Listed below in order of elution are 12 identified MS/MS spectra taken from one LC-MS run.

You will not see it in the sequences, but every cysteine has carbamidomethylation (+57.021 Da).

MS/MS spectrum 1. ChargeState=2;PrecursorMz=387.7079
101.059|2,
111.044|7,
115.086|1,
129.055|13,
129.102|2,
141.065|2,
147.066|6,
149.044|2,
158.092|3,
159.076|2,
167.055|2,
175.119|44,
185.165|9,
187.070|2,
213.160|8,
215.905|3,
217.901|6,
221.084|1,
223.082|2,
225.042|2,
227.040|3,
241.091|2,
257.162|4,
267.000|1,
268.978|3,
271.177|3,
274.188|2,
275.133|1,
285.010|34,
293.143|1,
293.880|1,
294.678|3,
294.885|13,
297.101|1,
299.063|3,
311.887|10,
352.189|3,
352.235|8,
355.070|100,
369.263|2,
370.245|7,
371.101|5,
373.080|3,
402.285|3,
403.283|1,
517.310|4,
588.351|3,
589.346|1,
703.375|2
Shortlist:
#1 ADADKVR 99%
Precursor error: -2.5 ppm; Share of listed intensity explained: 22%; Cleavages seen: 6 of 6; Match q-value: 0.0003; Source protein: Aldehyde-alcohol dehydrogenase (VC_2033, Q9KQG5); Species: Vibrio cholerae
Explained peaks:
175.12  y(1)
274.19  y(2)
402.29  y(3)
517.31  y(4)
588.35  y(5)
294.68  y(5)++
703.38  y(6)
352.19  y(6)++
187.07  b(2)
158.09  y(1)-NH3
257.16  y(2)-NH3
159.08  a(2)

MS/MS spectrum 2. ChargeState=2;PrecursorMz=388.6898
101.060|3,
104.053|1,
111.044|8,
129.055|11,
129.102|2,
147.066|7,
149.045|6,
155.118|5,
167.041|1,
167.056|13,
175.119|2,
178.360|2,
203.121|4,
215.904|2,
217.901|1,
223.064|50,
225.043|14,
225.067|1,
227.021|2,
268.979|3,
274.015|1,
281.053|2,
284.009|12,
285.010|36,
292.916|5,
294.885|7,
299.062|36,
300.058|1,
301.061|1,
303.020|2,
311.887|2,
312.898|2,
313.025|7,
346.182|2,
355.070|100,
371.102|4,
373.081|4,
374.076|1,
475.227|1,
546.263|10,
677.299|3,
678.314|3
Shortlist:
#1 VMAENGR 90%
Precursor error: +0.5 ppm; Share of listed intensity explained: 6%; Cleavages seen: 5 of 6; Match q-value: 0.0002; Source protein: ATP synthase subunit delta (atpH, Q9KNH2); Species: Vibrio cholerae
Explained peaks:
175.12  y(1)
346.18  y(3)
475.23  y(4)
546.26  y(5)
677.30  y(6)
203.12  a(2)
104.05  imm(M)

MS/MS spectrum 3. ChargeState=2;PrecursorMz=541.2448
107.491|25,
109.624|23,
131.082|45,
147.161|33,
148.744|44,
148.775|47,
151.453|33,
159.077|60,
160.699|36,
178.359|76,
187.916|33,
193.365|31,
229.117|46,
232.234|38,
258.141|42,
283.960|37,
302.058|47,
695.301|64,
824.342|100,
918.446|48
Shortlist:
#1 SAVESAM(+15.99)NEK 90%
Precursor error: -0.6 ppm; Share of listed intensity explained: 34%; Cleavages seen: 3 of 9; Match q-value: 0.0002; Source protein: DNA gyrase subunit B (gyrB, Q9KVX3); Species: Vibrio cholerae
Explained peaks:
695.30  y(6)
824.34  y(7)
159.08  b(2)
258.14  b(3)
131.08  a(2)

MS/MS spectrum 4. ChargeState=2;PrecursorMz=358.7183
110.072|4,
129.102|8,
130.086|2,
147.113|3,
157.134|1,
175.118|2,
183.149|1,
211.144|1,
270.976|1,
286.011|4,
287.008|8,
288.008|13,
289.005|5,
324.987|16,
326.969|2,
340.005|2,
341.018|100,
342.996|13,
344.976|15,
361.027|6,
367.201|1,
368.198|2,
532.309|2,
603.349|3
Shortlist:
#1 IAVNTAK 90%
Precursor error: -1.1 ppm; Share of listed intensity explained: 9%; Cleavages seen: 3 of 6; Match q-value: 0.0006; Source protein: RNA polymerase sigma-E factor (VC_2467, Q9KPA6); Species: Vibrio cholerae
Explained peaks:
147.11  y(1)
532.31  y(5)
603.35  y(6)
129.10  y(1)-H2O
130.09  y(1)-NH3
157.13  a(2)

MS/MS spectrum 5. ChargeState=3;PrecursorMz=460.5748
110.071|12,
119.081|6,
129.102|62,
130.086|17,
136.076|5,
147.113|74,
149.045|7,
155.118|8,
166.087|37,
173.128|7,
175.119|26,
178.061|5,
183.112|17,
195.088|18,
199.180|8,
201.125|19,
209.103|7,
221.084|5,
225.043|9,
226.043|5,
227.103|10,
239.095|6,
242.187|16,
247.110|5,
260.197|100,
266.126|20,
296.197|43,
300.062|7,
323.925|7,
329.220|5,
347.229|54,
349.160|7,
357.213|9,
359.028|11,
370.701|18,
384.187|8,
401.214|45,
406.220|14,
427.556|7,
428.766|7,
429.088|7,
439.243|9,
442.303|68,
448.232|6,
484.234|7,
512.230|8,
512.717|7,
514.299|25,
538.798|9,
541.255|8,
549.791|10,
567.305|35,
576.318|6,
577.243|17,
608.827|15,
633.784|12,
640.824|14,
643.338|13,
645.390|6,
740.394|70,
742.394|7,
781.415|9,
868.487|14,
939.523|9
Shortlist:
#1 VM(+15.99)GHAKPELPER 99%
Precursor error: -0.1 ppm; Share of listed intensity explained: 34%; Cleavages seen: 10 of 11; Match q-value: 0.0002; Source protein: UPF0250 protein VC_0945 (VC_0945, Q9KTF7); Species: Vibrio cholerae
Explained peaks:
175.12  y(1)
401.21  y(3)
514.30  y(4)
643.34  y(5)
740.39  y(6)
370.70  y(6)++
868.49  y(7)
939.52  y(8)
538.80  y(9)++
567.31  y(10)++
640.82  y(11)++
247.11  b(2)
512.23  b(5)
384.19  y(3)-NH3
608.83  y(11)-CH4SO++
183.11  b(2)-CH4SO
448.23  b(5)-CH4SO
484.23  a(5)
439.24  parent-CH4SO+++
266.13  GHA internal
110.07  imm(H)

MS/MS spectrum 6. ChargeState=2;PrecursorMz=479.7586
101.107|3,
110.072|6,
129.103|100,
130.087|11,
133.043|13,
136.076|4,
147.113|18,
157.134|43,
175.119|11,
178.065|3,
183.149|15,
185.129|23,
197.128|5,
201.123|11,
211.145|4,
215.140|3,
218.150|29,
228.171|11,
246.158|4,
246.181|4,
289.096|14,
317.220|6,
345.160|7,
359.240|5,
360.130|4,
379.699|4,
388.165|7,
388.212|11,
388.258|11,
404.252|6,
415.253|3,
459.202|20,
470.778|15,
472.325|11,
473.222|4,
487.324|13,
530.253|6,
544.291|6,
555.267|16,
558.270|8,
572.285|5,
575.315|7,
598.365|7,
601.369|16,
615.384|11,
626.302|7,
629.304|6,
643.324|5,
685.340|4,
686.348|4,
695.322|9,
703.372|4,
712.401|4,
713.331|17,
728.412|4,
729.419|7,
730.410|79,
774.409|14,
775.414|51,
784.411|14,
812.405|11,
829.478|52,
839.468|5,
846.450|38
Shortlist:
#1 RWPDASVK 90%
Precursor error: -0.6 ppm; Share of listed intensity explained: 25%; Cleavages seen: 4 of 7; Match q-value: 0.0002; Source protein: Single-stranded-DNA-specific exonuclease RecJ (VC_2417, Q9KPF1); Species: Vibrio cholerae
Explained peaks:
147.11  y(1)
246.18  y(2)
404.25  y(4)
555.27  b(4)
626.30  b(5)
713.33  b(6)
812.41  b(7)
129.10  y(1)-H2O
130.09  y(1)-NH3
695.32  b(6)-H2O
685.34  a(6)
784.41  a(7)
101.11  imm(K)
Likely co-fragmented peptide: KVEELIAR (2+), giving y(1) 175.12, b(2) 228.17, y(2) 246.16, y(3) 359.24, y(4) 472.33, y(5) 601.37, y(6) 730.41, y(7) 829.48

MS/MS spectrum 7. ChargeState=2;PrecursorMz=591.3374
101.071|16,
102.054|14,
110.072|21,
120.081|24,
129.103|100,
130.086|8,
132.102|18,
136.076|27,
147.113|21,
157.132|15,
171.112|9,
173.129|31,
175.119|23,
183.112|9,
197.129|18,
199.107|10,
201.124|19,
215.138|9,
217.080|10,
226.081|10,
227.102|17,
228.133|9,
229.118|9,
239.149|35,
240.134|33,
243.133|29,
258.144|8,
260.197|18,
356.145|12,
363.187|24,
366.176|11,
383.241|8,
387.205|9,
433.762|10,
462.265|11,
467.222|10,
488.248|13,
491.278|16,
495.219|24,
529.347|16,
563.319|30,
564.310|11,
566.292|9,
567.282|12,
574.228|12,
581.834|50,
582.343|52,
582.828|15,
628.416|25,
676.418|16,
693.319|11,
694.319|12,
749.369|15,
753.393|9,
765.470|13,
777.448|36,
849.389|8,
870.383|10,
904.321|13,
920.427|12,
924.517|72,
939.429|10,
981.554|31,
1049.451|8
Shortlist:
#1 TVDTHVLQLR 99%
Precursor error: +3.2 ppm; Share of listed intensity explained: 21%; Cleavages seen: 6 of 9; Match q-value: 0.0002; Source protein: Transcriptional regulatory protein VxrB (vxrB, Q9KM23); Species: Vibrio cholerae
Explained peaks:
175.12  y(1)
529.35  y(4)
628.42  y(5)
765.47  y(6)
383.24  y(6)++
433.76  y(7)++
981.55  y(8)
491.28  y(8)++
201.12  b(2)
183.11  b(2)-H2O
173.13  a(2)
582.83  parent-NH3++
101.07  imm(Q)
110.07  imm(H)

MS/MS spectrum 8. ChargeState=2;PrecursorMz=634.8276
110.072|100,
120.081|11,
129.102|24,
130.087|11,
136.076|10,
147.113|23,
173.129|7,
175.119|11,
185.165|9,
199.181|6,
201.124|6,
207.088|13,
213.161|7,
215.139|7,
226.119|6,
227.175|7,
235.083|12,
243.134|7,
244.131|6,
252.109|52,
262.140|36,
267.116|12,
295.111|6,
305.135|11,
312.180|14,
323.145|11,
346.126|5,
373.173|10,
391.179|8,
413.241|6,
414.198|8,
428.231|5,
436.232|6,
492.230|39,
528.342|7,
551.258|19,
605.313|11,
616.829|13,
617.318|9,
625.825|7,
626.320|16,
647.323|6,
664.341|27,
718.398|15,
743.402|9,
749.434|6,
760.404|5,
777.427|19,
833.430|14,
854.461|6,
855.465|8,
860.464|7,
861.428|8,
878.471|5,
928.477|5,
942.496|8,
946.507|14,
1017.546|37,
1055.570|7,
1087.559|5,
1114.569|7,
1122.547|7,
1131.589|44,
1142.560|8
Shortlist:
#1 HNALDLITEDK 99%
Precursor error: -0.1 ppm; Share of listed intensity explained: 75%; Cleavages seen: 10 of 10; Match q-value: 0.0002; Source protein: L-aspartate oxidase (nadB, Q9KPA4); Species: Vibrio cholerae
Explained peaks:
147.11  y(1)
262.14  y(2)
391.18  y(3)
492.23  y(4)
605.31  y(5)
718.40  y(6)
833.43  y(7)
946.51  y(8)
1017.55  y(9)
1131.59  y(10)
252.11  b(2)
323.15  b(3)
436.23  b(4)
551.26  b(5)
664.34  b(6)
777.43  b(7)
878.47  b(8)
1122.55  b(10)
129.10  y(1)-H2O
130.09  y(1)-NH3
244.13  y(2)-H2O
373.17  y(3)-H2O
1114.57  y(10)-NH3
235.08  b(2)-NH3
305.14  b(3)-H2O
647.32  b(6)-NH3
760.40  b(7)-NH3
860.46  b(8)-H2O
749.43  a(7)
625.83  parent-H2O++
626.32  parent-NH3++
199.18  LI-CO internal
215.14  IT internal
227.18  LI internal
346.13  TED internal
413.24  ALDL internal
414.20  NALD internal
110.07  imm(H)

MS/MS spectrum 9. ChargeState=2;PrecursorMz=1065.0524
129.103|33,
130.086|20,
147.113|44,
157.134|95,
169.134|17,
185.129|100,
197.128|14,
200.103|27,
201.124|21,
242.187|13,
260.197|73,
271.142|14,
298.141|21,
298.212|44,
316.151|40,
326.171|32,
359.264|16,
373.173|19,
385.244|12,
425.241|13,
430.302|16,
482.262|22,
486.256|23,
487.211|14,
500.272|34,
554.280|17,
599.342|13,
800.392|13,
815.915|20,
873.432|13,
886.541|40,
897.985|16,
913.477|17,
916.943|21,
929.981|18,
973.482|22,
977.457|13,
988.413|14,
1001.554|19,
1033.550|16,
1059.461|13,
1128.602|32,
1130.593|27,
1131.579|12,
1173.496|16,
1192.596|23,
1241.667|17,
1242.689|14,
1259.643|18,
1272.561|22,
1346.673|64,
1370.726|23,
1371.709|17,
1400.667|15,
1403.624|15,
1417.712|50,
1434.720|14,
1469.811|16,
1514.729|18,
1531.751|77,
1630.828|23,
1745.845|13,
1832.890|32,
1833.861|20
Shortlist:
#1 AAGAPVEVEISKLEEGQM(+15.99)VR 90%
Precursor error: +3.2 ppm; Share of listed intensity explained: 16%; Cleavages seen: 5 of 19; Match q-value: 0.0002; Source protein: Ubiquinol-cytochrome c reductase iron-sulfur subunit (VC_0573, Q9KUE8); Species: Vibrio cholerae
Explained peaks:
977.46  y(8)
1192.60  y(10)
1434.72  y(12)
929.98  y(16)++
200.10  b(3)
271.14  b(4)
800.39  y(7)-CH4SO
913.48  y(8)-CH4SO
1128.60  y(10)-CH4SO
1370.73  y(12)-CH4SO
1417.71  y(12)-NH3
897.99  y(16)-CH4SO++

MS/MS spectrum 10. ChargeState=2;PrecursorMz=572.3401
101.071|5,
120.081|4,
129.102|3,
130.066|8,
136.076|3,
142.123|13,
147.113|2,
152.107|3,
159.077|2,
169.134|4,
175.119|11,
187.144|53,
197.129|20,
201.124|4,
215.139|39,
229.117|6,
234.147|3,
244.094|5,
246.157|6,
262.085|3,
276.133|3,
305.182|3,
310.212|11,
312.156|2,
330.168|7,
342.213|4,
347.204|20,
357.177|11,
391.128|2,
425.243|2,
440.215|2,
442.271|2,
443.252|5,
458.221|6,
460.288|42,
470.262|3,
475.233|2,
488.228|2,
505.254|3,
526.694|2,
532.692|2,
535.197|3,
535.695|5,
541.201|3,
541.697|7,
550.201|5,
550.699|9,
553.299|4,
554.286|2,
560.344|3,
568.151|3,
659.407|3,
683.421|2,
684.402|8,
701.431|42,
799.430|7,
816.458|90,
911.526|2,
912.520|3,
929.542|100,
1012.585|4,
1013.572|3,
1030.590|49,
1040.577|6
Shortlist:
#1 ITLDQILTAR 99%
Precursor error: -0.2 ppm; Share of listed intensity explained: 81%; Cleavages seen: 8 of 9; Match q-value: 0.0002; Source protein: HDOD domain-containing protein (VC_A0034, Q9KND1); Species: Vibrio cholerae
Explained peaks:
175.12  y(1)
246.16  y(2)
347.20  y(3)
460.29  y(4)
701.43  y(6)
816.46  y(7)
929.54  y(8)
1030.59  y(9)
215.14  b(2)
443.25  b(4)
683.42  y(6)-H2O
342.21  y(6)-H2O++
799.43  y(7)-NH3
911.53  y(8)-H2O
912.52  y(8)-NH3
1012.59  y(9)-H2O
1013.57  y(9)-NH3
197.13  b(2)-H2O
310.21  b(3)-H2O
425.24  b(4)-H2O
553.30  b(5)-H2O
554.29  b(5)-NH3
187.14  a(2)
201.12  LD-CO internal
229.12  LD internal
244.09  DQ internal
312.16  TLD-H2O internal
330.17  TLD internal
357.18  LDQ internal
470.26  LDQI internal
101.07  imm(Q)

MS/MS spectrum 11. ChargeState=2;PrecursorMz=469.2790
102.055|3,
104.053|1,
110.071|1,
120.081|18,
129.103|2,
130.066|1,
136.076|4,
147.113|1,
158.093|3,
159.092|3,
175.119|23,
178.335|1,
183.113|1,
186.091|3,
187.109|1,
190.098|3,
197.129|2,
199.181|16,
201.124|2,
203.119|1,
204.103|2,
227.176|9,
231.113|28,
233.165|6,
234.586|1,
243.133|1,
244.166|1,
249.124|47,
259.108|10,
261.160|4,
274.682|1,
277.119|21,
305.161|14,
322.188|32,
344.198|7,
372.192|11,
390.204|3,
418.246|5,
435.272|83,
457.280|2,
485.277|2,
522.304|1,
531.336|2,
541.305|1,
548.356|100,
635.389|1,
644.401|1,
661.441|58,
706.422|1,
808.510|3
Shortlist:
#1 EFIIIFR 99%
Precursor error: +0.2 ppm; Share of listed intensity explained: 86%; Cleavages seen: 6 of 6; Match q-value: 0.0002; Source protein: 2,4-dienoyl-CoA reductase (VC_1993, Q9KQK5); Species: Vibrio cholerae
Explained peaks:
175.12  y(1)
322.19  y(2)
435.27  y(3)
548.36  y(4)
274.68  y(4)++
661.44  y(5)
808.51  y(6)
277.12  b(2)
390.20  b(3)
158.09  y(1)-NH3
305.16  y(2)-NH3
418.25  y(3)-NH3
259.11  b(2)-H2O
372.19  b(3)-H2O
485.28  b(4)-H2O
102.06  a(1)
249.12  a(2)
199.18  II-CO internal
227.18  II internal
233.17  FI-CO internal
261.16  FI internal
120.08  imm(F)

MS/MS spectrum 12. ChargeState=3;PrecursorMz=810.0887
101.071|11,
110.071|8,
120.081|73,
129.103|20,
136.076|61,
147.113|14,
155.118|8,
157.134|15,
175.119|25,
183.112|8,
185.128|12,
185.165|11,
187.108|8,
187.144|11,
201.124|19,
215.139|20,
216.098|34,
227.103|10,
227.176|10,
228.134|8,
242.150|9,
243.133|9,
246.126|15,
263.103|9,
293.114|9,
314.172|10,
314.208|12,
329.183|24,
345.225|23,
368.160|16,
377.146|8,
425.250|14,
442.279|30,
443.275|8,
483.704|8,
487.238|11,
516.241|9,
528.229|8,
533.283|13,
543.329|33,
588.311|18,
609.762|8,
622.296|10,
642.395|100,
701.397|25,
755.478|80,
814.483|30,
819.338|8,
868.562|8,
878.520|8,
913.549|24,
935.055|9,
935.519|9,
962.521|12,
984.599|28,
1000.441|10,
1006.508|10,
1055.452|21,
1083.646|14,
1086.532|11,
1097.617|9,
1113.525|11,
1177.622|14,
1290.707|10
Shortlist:
#1 YGFFIQDEIAFDNLIVTPGIR 99%
Precursor error: -1.3 ppm; Share of listed intensity explained: 56%; Cleavages seen: 10 of 20; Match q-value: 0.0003; Source protein: Heme transport protein HutA (VC_A0576, Q9KM13); Species: Vibrio cholerae
Explained peaks:
175.12  y(1)
345.23  y(3)
442.28  y(4)
543.33  y(5)
642.40  y(6)
755.48  y(7)
868.56  y(8)
368.16  b(3)
1000.44  b(8)
1113.53  b(9)
425.25  y(4)-NH3
157.13  IA-CO internal
183.11  VT-H2O internal
185.13  IA internal
201.12  VT internal
215.14  EI-CO internal
227.18  LI internal
228.13  NL internal
242.15  IQ internal
243.13  EI internal
263.10  FD internal
314.17  EIA internal
314.21  IVT internal
377.15  FDN internal
101.07  imm(Q)
120.08  imm(F)
136.08  imm(Y)

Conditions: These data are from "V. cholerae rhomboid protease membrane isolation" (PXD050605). Species of origin: Vibrio cholerae O1 biovar El Tor str. N16961. The sample: strain: N16961; material: membrane fraction; fraction: gel band 10. Proteins were proteolysed with trypsin. The mass spectrometer used for acquisition was Orbitrap Fusion Lumos.